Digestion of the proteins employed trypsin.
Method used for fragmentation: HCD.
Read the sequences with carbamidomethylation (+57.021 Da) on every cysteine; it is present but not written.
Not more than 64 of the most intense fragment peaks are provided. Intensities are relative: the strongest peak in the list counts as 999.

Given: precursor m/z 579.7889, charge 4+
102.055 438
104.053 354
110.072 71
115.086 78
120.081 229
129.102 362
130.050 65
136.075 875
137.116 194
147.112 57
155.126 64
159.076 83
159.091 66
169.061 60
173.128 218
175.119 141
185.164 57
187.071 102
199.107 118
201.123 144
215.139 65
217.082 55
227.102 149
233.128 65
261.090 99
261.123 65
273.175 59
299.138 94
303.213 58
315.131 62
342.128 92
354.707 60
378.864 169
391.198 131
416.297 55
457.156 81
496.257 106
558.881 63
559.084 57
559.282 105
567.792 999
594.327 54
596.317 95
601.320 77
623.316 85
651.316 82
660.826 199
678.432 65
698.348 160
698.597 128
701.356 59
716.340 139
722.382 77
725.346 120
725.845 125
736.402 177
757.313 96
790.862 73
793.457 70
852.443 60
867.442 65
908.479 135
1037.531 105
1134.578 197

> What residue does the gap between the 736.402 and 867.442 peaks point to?
The residue mass of methionine (M) is 131.040, which matches the gap of 131.040.

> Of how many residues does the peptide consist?
Residue count: 19.

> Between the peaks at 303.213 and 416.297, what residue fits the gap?
The distance between the peaks is 113.084, which fits the residue mass of leucine or isoleucine (L/I), 113.084.

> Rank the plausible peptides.
  IKAYPYMEGEPEDDVYLKR: 0.99

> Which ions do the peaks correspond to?
imm(E) = 102.055; imm(M) = 104.053; imm(Y) = 136.075; internal EG-CO = 159.076; internal EG-H2O = 169.061; y1 = 175.119; internal EG = 187.071; internal EP-CO = 199.107; internal EP = 227.102; internal YP-CO = 233.128; internal ME = 261.090; internal YP = 261.123; y2 = 303.213; internal PED = 342.128; y9^3 = 378.864; y3 = 416.297; internal PEDD = 457.156; y9-NH3^2 = 559.282; y9^2 = 567.792; y11^2 = 660.826; y5 = 678.432; y12-H2O^2 = 716.340; y12^2 = 725.346; y12^2+i = 725.845; b6 = 736.402; y13^2 = 790.862; y6 = 793.457; b7 = 867.442; y7 = 908.479; y8 = 1037.531; y9 = 1134.578

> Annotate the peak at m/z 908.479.
m/z 908.479 is assigned as y7, that is, the last 7 residues (DDVYLKR), charge 1+.

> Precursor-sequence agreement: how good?
From the calculated m/z, 579.7859, an error of +5.2 ppm follows.

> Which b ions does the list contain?
b6 and b7.